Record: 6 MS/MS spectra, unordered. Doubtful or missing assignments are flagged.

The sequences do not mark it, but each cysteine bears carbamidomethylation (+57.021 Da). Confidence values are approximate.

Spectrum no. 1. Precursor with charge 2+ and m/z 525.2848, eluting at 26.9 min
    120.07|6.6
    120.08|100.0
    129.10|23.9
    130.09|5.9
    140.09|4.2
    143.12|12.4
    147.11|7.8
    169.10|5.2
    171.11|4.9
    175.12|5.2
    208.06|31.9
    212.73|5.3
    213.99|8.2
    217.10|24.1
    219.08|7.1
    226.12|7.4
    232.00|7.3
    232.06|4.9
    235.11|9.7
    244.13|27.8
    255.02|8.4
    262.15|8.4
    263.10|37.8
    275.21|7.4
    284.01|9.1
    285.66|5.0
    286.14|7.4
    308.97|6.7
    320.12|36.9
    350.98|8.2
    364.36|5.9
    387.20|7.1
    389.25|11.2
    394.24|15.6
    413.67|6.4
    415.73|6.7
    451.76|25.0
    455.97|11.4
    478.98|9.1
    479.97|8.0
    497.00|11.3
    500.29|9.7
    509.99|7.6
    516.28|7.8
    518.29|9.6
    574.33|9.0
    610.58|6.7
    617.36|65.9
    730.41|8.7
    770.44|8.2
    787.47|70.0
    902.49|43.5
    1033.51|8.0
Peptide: FDGLVENKK
Confidence in the match: 99%
Other candidates: none found
Modified residues: none
Monoisotopic mass: 1048.5553 Da
Error: -0.3 ppm
Source protein: Translin-associated factor X-interacting protein 1 (TSNAXIP1, Q2TAA8)
Neutral mass: 1048.555 Da
Order not shown by the fragments: none
Ion assignments:
    120.07|6.6 n/a
    120.08|100.0 imm F
    129.10|23.9 y1-H2O+
    130.09|5.9 y1-NH3+
    140.09|4.2 n/a
    143.12|12.4 GL-CO internal
    147.11|7.8 y1+
    169.10|5.2 n/a
    171.11|4.9 GL internal
    175.12|5.2 n/a
    208.06|31.9 n/a
    212.73|5.3 n/a
    213.99|8.2 n/a
    217.10|24.1 n/a
    219.08|7.1 n/a
    226.12|7.4 n/a
    232.00|7.3 n/a
    232.06|4.9 n/a
    235.11|9.7 a2+
    244.13|27.8 n/a
    255.02|8.4 n/a
    262.15|8.4 n/a
    263.10|37.8 b2+
    275.21|7.4 y2+
    284.01|9.1 n/a
    285.66|5.0 n/a
    286.14|7.4 DGL internal
    308.97|6.7 n/a
    320.12|36.9 b3+
    350.98|8.2 n/a
    364.36|5.9 n/a
    387.20|7.1 n/a
    389.25|11.2 y3+
    394.24|15.6 y7++
    413.67|6.4 n/a
    415.73|6.7 n/a
    451.76|25.0 y8++
    455.97|11.4 n/a
    478.98|9.1 n/a
    479.97|8.0 n/a
    497.00|11.3 n/a
    500.29|9.7 y4-H2O+
    509.99|7.6 n/a
    516.28|7.8 parent-H2O++
    518.29|9.6 y4+
    574.33|9.0 n/a
    610.58|6.7 n/a
    617.36|65.9 y5+
    730.41|8.7 n/a
    770.44|8.2 y7-NH3+
    787.47|70.0 y7+
    902.49|43.5 y8+
    1033.51|8.0 n/a

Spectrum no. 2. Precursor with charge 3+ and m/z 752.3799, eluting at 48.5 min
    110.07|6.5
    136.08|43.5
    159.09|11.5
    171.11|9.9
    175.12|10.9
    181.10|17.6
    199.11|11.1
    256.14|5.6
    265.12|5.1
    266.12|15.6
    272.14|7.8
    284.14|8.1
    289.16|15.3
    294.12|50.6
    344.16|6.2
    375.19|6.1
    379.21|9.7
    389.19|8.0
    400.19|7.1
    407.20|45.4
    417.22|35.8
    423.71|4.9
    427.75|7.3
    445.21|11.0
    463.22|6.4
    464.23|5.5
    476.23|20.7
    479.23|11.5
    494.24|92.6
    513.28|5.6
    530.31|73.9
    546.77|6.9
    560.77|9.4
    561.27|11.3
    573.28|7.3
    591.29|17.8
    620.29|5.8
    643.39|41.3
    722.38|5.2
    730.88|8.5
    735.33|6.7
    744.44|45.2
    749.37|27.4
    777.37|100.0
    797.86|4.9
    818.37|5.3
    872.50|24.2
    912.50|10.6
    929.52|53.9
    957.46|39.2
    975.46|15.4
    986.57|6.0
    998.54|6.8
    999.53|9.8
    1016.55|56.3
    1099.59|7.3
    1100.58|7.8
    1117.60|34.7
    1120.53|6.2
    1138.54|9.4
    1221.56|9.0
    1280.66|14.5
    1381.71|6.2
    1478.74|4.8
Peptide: (ac)-GGHLSPWPTYTSGQTILQNR
Confidence in the match: 99%
Other candidates: none found
Modified residues: acetylation on the N-terminus
Monoisotopic mass: 2254.1131 Da
Error: +2.1 ppm
Source protein: Translin-associated factor X-interacting protein 1 (TSNAXIP1, Q2TAA8)
Neutral mass: 2254.118 Da
Order not shown by the fragments: G1-H3
Ion assignments:
    110.07|6.5 imm H
    136.08|43.5 imm Y
    159.09|11.5 imm W
    171.11|9.9 PT-CO internal
    175.12|10.9 y1+
    181.10|17.6 PT-H2O internal
    199.11|11.1 PT internal
    256.14|5.6 PW-CO internal
    265.12|5.1 TY internal
    266.12|15.6 a3+
    272.14|7.8 y2-NH3+
    284.14|8.1 PW internal
    289.16|15.3 y2+
    294.12|50.6 b3+
    344.16|6.2 n/a
    375.19|6.1 n/a
    379.21|9.7 a4+
    389.19|8.0 b7++
    400.19|7.1 y3-NH3+
    407.20|45.4 b4+
    417.22|35.8 y3+
    423.71|4.9 n/a
    427.75|7.3 y7-H2O++
    445.21|11.0 n/a
    463.22|6.4 PTYT internal
    464.23|5.5 n/a
    476.23|20.7 b5-H2O+
    479.23|11.5 b9-H2O++
    494.24|92.6 b5+
    513.28|5.6 y4-NH3+
    530.31|73.9 y4+
    546.77|6.9 n/a
    560.77|9.4 b10-H2O++
    561.27|11.3 b10-H2O++ iso1
    573.28|7.3 b6-H2O+
    591.29|17.8 b6+
    620.29|5.8 b11++
    643.39|41.3 y5+
    722.38|5.2 n/a
    730.88|8.5 y13-H2O++
    735.33|6.7 n/a
    744.44|45.2 y6+
    749.37|27.4 a7+
    777.37|100.0 b7+
    797.86|4.9 b15-H2O++
    818.37|5.3 n/a
    872.50|24.2 y7+
    912.50|10.6 y8-NH3+
    929.52|53.9 y8+
    957.46|39.2 b9-H2O+
    975.46|15.4 b9+
    986.57|6.0 n/a
    998.54|6.8 y9-H2O+
    999.53|9.8 n/a
    1016.55|56.3 y9+
    1099.59|7.3 y10-H2O+
    1100.58|7.8 y10-NH3+
    1117.60|34.7 y10+
    1120.53|6.2 b10-H2O+
    1138.54|9.4 b10+
    1221.56|9.0 b11-H2O+
    1280.66|14.5 y11+
    1381.71|6.2 y12+
    1478.74|4.8 n/a

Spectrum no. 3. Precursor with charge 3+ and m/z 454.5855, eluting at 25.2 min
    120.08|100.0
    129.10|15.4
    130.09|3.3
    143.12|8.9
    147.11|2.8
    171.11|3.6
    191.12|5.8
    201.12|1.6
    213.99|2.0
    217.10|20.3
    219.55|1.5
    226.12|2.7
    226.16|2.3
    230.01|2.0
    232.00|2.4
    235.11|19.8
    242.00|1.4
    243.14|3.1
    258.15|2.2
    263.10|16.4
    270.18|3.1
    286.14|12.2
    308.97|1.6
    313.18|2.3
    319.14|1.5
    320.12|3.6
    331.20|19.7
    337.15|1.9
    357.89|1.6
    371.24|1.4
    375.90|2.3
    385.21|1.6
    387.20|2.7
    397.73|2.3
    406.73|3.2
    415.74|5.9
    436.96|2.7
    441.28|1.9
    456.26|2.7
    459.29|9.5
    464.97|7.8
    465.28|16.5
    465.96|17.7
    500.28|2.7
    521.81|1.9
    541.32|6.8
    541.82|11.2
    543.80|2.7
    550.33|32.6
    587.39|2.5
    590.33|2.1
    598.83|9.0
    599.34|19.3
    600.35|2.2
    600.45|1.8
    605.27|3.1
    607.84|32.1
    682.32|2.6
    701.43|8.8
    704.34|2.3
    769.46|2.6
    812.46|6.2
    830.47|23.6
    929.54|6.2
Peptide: FDGLVENKKPSK
Confidence in the match: 99%
Other candidates: none found
Modified residues: none
Monoisotopic mass: 1360.7351 Da
Error: -0.3 ppm
Source protein: Translin-associated factor X-interacting protein 1 (TSNAXIP1, Q2TAA8)
Neutral mass: 1360.735 Da
Order not shown by the fragments: P10-S11
Ion assignments:
    120.08|100.0 imm F
    129.10|15.4 y1-H2O+
    130.09|3.3 y1-NH3+
    143.12|8.9 GL-CO internal
    147.11|2.8 y1+
    171.11|3.6 GL internal
    191.12|5.8 n/a
    201.12|1.6 n/a
    213.99|2.0 n/a
    217.10|20.3 n/a
    219.55|1.5 n/a
    226.12|2.7 n/a
    226.16|2.3 KP internal
    230.01|2.0 n/a
    232.00|2.4 n/a
    235.11|19.8 a2+
    242.00|1.4 n/a
    243.14|3.1 NK internal
    258.15|2.2 n/a
    263.10|16.4 b2+
    270.18|3.1 GLV internal
    286.14|12.2 DGL internal
    308.97|1.6 n/a
    313.18|2.3 y3-H2O+
    319.14|1.5 n/a
    320.12|3.6 b3+
    331.20|19.7 y3+
    337.15|1.9 n/a
    357.89|1.6 n/a
    371.24|1.4 NKK internal
    375.90|2.3 n/a
    385.21|1.6 DGLV internal
    387.20|2.7 n/a
    397.73|2.3 n/a
    406.73|3.2 y7-H2O++
    415.74|5.9 y7++
    436.96|2.7 n/a
    441.28|1.9 y4-H2O+
    456.26|2.7 y8-H2O++
    459.29|9.5 y4+
    464.97|7.8 n/a
    465.28|16.5 y8++
    465.96|17.7 n/a
    500.28|2.7 ENKK internal
    521.81|1.9 n/a
    541.32|6.8 y10-H2O++
    541.82|11.2 n/a
    543.80|2.7 n/a
    550.33|32.6 y10++
    587.39|2.5 y5+
    590.33|2.1 n/a
    598.83|9.0 y11-H2O++
    599.34|19.3 n/a
    600.35|2.2 n/a
    600.45|1.8 n/a
    605.27|3.1 n/a
    607.84|32.1 y11++
    682.32|2.6 n/a
    701.43|8.8 y6+
    704.34|2.3 n/a
    769.46|2.6 n/a
    812.46|6.2 y7-H2O+
    830.47|23.6 y7+
    929.54|6.2 y8+

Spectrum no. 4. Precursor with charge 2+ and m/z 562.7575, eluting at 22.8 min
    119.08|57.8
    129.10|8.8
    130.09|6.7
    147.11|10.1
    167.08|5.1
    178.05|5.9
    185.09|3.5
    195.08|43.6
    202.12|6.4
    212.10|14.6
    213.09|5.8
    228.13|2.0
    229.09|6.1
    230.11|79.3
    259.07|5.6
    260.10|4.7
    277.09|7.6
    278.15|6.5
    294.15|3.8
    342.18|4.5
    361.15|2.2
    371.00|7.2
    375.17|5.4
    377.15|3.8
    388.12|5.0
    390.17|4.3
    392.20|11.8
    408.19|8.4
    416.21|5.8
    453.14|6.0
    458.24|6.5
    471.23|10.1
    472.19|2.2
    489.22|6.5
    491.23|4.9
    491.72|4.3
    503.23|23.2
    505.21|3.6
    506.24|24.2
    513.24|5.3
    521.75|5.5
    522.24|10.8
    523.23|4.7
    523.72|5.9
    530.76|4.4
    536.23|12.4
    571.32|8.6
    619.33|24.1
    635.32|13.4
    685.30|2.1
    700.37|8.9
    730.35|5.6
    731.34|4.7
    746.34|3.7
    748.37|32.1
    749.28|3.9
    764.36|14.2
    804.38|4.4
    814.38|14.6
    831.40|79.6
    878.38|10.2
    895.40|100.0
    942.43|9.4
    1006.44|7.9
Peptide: TQM(ox)ELNNMK
Confidence in the match: 55%
Other candidates: TQMELNNM(ox)K, probability 45%
Localization is not certain.
Source protein: Translin-associated factor X-interacting protein 1 (TSNAXIP1, Q2TAA8)
Neutral mass: 1123.500 Da
Ion assignments (best match):
    119.08|57.8 n/a
    129.10|8.8 y1-H2O+
    130.09|6.7 y1-NH3+
    147.11|10.1 y1+
    167.08|5.1 n/a
    178.05|5.9 n/a
    185.09|3.5 n/a
    195.08|43.6 n/a
    202.12|6.4 a2+
    212.10|14.6 b2-H2O+
    213.09|5.8 b2-NH3+
    228.13|2.0 LN internal
    229.09|6.1 NN internal
    230.11|79.3 b2+
    259.07|5.6 M(ox)E-H2O internal
    260.10|4.7 n/a
    277.09|7.6 M(ox)E internal
    278.15|6.5 y2+
    294.15|3.8 n/a
    342.18|4.5 LNN internal
    361.15|2.2 n/a
    371.00|7.2 n/a
    375.17|5.4 y3-NH3+
    377.15|3.8 b3+
    388.12|5.0 n/a
    390.17|4.3 M(ox)EL internal
    392.20|11.8 y3+
    408.19|8.4 n/a
    416.21|5.8 n/a
    453.14|6.0 n/a
    458.24|6.5 n/a
    471.23|10.1 n/a
    472.19|2.2 n/a
    489.22|6.5 y4-NH3+
    491.23|4.9 n/a
    491.72|4.3 n/a
    503.23|23.2 y8-H2O++
    505.21|3.6 n/a
    506.24|24.2 y4+
    513.24|5.3 n/a
    521.75|5.5 n/a
    522.24|10.8 n/a
    523.23|4.7 n/a
    523.72|5.9 n/a
    530.76|4.4 parent-CH4SO++
    536.23|12.4 n/a
    571.32|8.6 n/a
    619.33|24.1 y5+
    635.32|13.4 n/a
    685.30|2.1 n/a
    700.37|8.9 n/a
    730.35|5.6 y6-H2O+
    731.34|4.7 y6-NH3+
    746.34|3.7 n/a
    748.37|32.1 y6+
    749.28|3.9 n/a
    764.36|14.2 n/a
    804.38|4.4 n/a
    814.38|14.6 n/a
    831.40|79.6 y7-CH4SO+
    878.38|10.2 y7-NH3+
    895.40|100.0 y7+
    942.43|9.4 n/a
    1006.44|7.9 y8-NH3+

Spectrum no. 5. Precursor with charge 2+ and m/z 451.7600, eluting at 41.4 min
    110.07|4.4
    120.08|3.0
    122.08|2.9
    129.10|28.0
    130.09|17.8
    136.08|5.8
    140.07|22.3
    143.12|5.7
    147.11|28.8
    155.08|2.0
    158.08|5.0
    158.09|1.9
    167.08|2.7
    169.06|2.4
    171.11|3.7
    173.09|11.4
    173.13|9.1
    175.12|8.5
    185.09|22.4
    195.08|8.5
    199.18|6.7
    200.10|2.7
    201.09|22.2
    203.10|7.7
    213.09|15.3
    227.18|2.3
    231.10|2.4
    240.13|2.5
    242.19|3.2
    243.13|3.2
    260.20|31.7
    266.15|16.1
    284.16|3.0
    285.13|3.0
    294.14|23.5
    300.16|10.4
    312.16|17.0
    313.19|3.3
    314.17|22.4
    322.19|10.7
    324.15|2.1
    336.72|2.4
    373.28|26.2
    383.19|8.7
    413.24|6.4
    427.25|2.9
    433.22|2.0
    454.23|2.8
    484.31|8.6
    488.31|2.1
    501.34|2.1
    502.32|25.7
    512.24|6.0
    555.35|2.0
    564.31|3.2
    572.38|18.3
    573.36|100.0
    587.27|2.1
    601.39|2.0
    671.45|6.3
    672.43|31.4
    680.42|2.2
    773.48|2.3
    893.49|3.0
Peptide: ETVAQ(deam)LLK
Confidence in the match: 90%
Other candidates: none found
Modified residues: deamidation on Q5
Monoisotopic mass: 901.5120 Da
Error: -7.3 ppm
Source protein: Translin-associated factor X-interacting protein 1 (TSNAXIP1, Q2TAA8)
Neutral mass: 901.505 Da
Order not shown by the fragments: none
Ion assignments:
    110.07|4.4 n/a
    120.08|3.0 n/a
    122.08|2.9 n/a
    129.10|28.0 y1-H2O+
    130.09|17.8 y1-NH3+
    136.08|5.8 n/a
    140.07|22.3 n/a
    143.12|5.7 VA-CO internal
    147.11|28.8 y1+
    155.08|2.0 n/a
    158.08|5.0 n/a
    158.09|1.9 n/a
    167.08|2.7 n/a
    169.06|2.4 n/a
    171.11|3.7 VA internal
    173.09|11.4 AQ(deam)-CO internal
    173.13|9.1 n/a
    175.12|8.5 n/a
    185.09|22.4 n/a
    195.08|8.5 n/a
    199.18|6.7 LL-CO internal
    200.10|2.7 n/a
    201.09|22.2 AQ(deam) internal
    203.10|7.7 a2+
    213.09|15.3 b2-H2O+
    227.18|2.3 LL internal
    231.10|2.4 b2+
    240.13|2.5 n/a
    242.19|3.2 y2-H2O+
    243.13|3.2 Q(deam)L internal
    260.20|31.7 y2+
    266.15|16.1 n/a
    284.16|3.0 n/a
    285.13|3.0 n/a
    294.14|23.5 n/a
    300.16|10.4 VAQ(deam) internal
    312.16|17.0 b3-H2O+
    313.19|3.3 n/a
    314.17|22.4 AQ(deam)L internal
    322.19|10.7 n/a
    324.15|2.1 n/a
    336.72|2.4 y6++
    373.28|26.2 y3+
    383.19|8.7 b4-H2O+
    413.24|6.4 VAQ(deam)L internal
    427.25|2.9 AQ(deam)LL internal
    433.22|2.0 n/a
    454.23|2.8 n/a
    484.31|8.6 y4-H2O+
    488.31|2.1 n/a
    501.34|2.1 n/a
    502.32|25.7 y4+
    512.24|6.0 b5-H2O+
    555.35|2.0 n/a
    564.31|3.2 n/a
    572.38|18.3 n/a
    573.36|100.0 y5+
    587.27|2.1 n/a
    601.39|2.0 n/a
    671.45|6.3 n/a
    672.43|31.4 y6+
    680.42|2.2 n/a
    773.48|2.3 y7+
    893.49|3.0 n/a

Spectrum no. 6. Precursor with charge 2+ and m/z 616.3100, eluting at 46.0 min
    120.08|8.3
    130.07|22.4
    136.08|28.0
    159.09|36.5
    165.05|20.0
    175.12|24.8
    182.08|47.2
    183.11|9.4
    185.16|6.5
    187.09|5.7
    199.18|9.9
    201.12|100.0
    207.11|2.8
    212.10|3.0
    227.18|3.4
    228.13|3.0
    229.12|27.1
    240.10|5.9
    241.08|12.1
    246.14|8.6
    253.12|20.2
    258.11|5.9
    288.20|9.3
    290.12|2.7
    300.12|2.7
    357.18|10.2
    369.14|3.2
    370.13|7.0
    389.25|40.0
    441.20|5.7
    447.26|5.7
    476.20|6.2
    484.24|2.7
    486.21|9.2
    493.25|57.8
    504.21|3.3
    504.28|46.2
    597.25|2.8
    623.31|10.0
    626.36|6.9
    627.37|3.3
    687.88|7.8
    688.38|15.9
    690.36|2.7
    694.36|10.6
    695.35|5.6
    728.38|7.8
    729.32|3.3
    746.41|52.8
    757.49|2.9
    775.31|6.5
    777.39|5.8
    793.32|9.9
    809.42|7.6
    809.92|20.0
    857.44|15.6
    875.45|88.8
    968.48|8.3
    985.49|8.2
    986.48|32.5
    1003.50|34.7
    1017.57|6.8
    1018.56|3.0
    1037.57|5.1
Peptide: DLQEQ(deam)LDTLR
Confidence in the match: 99%
Other candidates: none found
Modified residues: deamidation on Q5
Monoisotopic mass: 1230.6092 Da
Error: -3.0 ppm
Source protein: Translin-associated factor X-interacting protein 1 (TSNAXIP1, Q2TAA8)
Neutral mass: 1230.605 Da
Order not shown by the fragments: D1-L2, Q5-L6
Ion assignments:
    120.08|8.3 n/a
    130.07|22.4 n/a
    136.08|28.0 n/a
    159.09|36.5 n/a
    165.05|20.0 n/a
    175.12|24.8 y1+
    182.08|47.2 n/a
    183.11|9.4 n/a
    185.16|6.5 n/a
    187.09|5.7 n/a
    199.18|9.9 n/a
    201.12|100.0 a2+
    207.11|2.8 n/a
    212.10|3.0 n/a
    227.18|3.4 n/a
    228.13|3.0 n/a
    229.12|27.1 b2+
    240.10|5.9 QE-H2O internal
    241.08|12.1 n/a
    246.14|8.6 n/a
    253.12|20.2 n/a
    258.11|5.9 QE internal
    288.20|9.3 y2+
    290.12|2.7 n/a
    300.12|2.7 n/a
    357.18|10.2 b3+
    369.14|3.2 n/a
    370.13|7.0 n/a
    389.25|40.0 y3+
    441.20|5.7 n/a
    447.26|5.7 n/a
    476.20|6.2 n/a
    484.24|2.7 n/a
    486.21|9.2 n/a
    493.25|57.8 y8-H2O++
    504.21|3.3 n/a
    504.28|46.2 y4+
    597.25|2.8 b5-H2O+
    623.31|10.0 n/a
    626.36|6.9 n/a
    627.37|3.3 n/a
    687.88|7.8 n/a
    688.38|15.9 n/a
    690.36|2.7 n/a
    694.36|10.6 n/a
    695.35|5.6 n/a
    728.38|7.8 n/a
    729.32|3.3 n/a
    746.41|52.8 y6+
    757.49|2.9 n/a
    775.31|6.5 n/a
    777.39|5.8 n/a
    793.32|9.9 n/a
    809.42|7.6 n/a
    809.92|20.0 n/a
    857.44|15.6 y7-H2O+
    875.45|88.8 y7+
    968.48|8.3 n/a
    985.49|8.2 y8-H2O+
    986.48|32.5 y8-NH3+
    1003.50|34.7 y8+
    1017.57|6.8 n/a
    1018.56|3.0 n/a
    1037.57|5.1 n/a

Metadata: Taxonomy: Homo sapiens. The digest was prepared with trypsin. The fragments were produced by HCD.